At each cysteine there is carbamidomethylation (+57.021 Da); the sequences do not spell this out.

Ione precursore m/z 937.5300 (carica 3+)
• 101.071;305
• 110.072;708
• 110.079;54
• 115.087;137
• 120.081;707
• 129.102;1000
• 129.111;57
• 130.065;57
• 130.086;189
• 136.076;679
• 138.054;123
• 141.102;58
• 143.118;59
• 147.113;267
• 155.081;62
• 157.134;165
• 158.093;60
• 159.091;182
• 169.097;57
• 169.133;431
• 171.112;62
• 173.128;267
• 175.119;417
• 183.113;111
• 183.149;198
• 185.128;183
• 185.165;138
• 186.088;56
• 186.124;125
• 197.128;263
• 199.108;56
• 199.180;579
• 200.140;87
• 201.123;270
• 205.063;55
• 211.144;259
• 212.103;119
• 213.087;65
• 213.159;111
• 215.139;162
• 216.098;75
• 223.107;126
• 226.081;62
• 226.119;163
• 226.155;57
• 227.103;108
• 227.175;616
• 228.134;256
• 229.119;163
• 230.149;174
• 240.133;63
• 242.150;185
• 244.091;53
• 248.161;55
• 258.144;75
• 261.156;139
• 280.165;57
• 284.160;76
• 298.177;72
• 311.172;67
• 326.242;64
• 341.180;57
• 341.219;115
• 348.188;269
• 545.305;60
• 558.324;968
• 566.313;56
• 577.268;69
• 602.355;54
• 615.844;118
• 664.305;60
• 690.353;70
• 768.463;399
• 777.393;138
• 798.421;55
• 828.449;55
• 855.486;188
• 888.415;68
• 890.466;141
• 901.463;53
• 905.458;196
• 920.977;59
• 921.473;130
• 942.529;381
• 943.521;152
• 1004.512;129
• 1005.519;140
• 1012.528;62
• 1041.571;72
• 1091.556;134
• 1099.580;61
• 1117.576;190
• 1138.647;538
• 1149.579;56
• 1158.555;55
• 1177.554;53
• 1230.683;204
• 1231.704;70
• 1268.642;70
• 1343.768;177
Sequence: ILVQLSPHDNLILSQPVSSPLPLSGGK at M+1
Confidence: 0.70
Lower-ranked matches: ILVQLSPHDNLILSQ(+0.98)PVSSPLPLSGGK (prob. 0.20)
Either deamidation, or the instrument picked a heavier isotope.
From protein: C-myc promoter-binding protein (DENND4A, Q7Z401)
Protein's organism: Homo sapiens
Annotation (best match): [(129.102, "y1-H2O"), (558.324, "y6"), (110.072, "imm H"), (227.175, "b2"), (199.180, "a2"), (1138.647, "y12"), (768.463, "y8"), (942.529, "y10"), (101.071, "imm Q"), (348.188, "y4"), (147.113, "y1"), (1230.683, "b11"), (130.086, "y1-NH3"), (855.486, "y9"), (1343.768, "b12"), (261.156, "y3"), (186.124, "y2-H2O"), (615.844, "b11^2"), (341.219, "int. LVQ"), (284.160, "int. PVS"), (258.144, "int. LSG"), (298.177, "int. LSP"), (1231.704, "b23^2"), (690.353, "int. PHDNLI"), (326.242, "b3"), (240.133, "int. LSG-H2O"), (1099.580, "b10-H2O"), (280.165, "int. LSP-H2O")]

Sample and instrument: Species sampled: Homo sapiens. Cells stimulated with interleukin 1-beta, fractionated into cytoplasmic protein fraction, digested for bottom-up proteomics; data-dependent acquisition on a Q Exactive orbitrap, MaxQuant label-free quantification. Recorded for this sample: material: primary fibroblasts; treatment: interleukin 1-beta; extract: cytoplasmic fraction; method: Q Exactive, data-dependent, label-free. Proteolytic enzyme: trypsin. MS/MS fragmentation: HCD.